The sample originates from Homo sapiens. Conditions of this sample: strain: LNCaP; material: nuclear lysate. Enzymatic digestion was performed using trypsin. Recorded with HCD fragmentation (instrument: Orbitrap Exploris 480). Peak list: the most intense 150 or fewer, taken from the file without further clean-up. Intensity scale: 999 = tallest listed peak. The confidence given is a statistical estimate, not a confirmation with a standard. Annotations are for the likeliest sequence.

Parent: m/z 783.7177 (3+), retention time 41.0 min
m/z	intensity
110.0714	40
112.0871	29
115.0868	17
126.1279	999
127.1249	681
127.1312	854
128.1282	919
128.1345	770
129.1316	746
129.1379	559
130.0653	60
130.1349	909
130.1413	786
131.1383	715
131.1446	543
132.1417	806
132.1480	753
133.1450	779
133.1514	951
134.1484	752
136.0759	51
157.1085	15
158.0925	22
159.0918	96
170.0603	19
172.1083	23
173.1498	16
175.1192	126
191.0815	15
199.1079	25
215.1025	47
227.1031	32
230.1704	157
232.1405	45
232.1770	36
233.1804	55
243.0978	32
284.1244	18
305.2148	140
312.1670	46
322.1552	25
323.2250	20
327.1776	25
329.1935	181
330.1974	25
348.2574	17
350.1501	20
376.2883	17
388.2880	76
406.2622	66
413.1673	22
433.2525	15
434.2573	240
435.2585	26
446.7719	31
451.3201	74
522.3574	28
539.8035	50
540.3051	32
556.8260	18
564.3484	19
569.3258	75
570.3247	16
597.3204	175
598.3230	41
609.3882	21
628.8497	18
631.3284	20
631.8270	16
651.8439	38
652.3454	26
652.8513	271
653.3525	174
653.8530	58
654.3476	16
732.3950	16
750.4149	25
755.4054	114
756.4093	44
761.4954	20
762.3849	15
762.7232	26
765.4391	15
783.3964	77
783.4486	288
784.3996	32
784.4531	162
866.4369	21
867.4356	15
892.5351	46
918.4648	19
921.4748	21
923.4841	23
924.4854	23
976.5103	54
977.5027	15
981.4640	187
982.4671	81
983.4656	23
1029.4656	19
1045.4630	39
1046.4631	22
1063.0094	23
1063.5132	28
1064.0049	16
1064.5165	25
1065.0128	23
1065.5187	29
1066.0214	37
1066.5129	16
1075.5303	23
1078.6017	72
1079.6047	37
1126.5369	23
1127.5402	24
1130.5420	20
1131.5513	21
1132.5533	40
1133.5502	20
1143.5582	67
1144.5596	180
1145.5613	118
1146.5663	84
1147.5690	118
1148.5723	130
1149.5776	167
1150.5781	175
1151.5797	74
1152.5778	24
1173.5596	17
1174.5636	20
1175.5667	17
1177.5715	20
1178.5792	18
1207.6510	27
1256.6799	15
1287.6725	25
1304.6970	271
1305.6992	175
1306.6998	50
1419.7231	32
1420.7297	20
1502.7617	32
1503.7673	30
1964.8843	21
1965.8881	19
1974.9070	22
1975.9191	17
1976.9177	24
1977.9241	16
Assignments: 175.1192 [y1 +R] | 232.1405 [y2 +G] | 329.1935 [y3 +P] | 761.4954 [y4 +K[+304.2071]] | 892.5351 [y5 +M] | 446.7719 [y5^2] | 1078.6017 [y7 +GE] | 539.8035 [y7^2] | 1207.6510 [y8 +E] | 1304.6970 [y9 +P] | 652.8513 [y9^2] | 1419.7231 [y10 +D] | 434.2573 [b1 +[+304.2071]-E] | 597.3204 [b2 +Y] | 1045.4630 [b5 +WM[+15.9949]D] | 157.1085 [y1-H2O] | 158.0925 [y1-NH3] | 312.1670 [y3-NH3] | 1287.6725 [y9-NH3] | 1502.7617 [y11-CH4SO] | 866.4369 [b4-CH4SO] | 981.4640 [b5-CH4SO] | 406.2622 [a1] | 569.3258 [a2] | 755.4054 [a3] | 762.3849 [p-CH4SO^3] | 199.1079 [int PE-CO] | 227.1031 [int PE] | 284.1244 [int PEG] | 322.1552 [int YW-CO] | 350.1501 [int YW] | 413.1673 [int PEGE] | 564.3484 [int MK[+304.2071]] | 750.4149 [int GEMK[+304.2071]] | 976.5103 [int PEGEMK[+304.2071]] | 112.0871 [R-NH3 immonium] | 136.0759 [Y immonium] | 159.0918 [W immonium] | 305.2148 [intact tag] | 126.1279 [reporter] | 127.1249 [reporter] | 127.1312 [reporter] | 128.1282 [reporter] | 128.1345 [reporter] | 129.1316 [reporter] | 129.1379 [reporter] | 130.1349 [reporter] | 130.1413 [reporter] | 131.1383 [reporter] | 131.1446 [reporter] | 132.1417 [reporter] | 132.1480 [reporter] | 133.1450 [reporter] | 133.1514 [reporter] | 134.1484 [reporter] | 330.1974 [y3 13C] | 435.2585 [b1 13C] | 540.3051 [y7^2 13C] | 570.3247 [a2 13C] | 598.3230 [b2 13C] | 653.3525 [y9^2 13C] | 653.8530 [y9^2 13C2] | 756.4093 [a3 13C] | 762.7232 [p-CH4SO^3 13C] | 867.4356 [b4-CH4SO 13C] | 982.4671 [b5-CH4SO 13C] | 983.4656 [b5-CH4SO 13C2] | 1046.4631 [b5 13C] | 1079.6047 [y7 13C] | 1305.6992 [y9 13C] | 1306.6998 [y9 13C2] | 1420.7297 [y10 13C] | 1503.7673 [y11-CH4SO 13C]
Best match: [+304.2071]-EYWM[+15.9949]DPEGEMK[+304.2071]PGR (prob. 0.99)
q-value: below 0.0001; Species: Homo sapiens; Neutral mass: 2348.131 Da; Order not fixed by the main ion series: W3-M4, G8-E9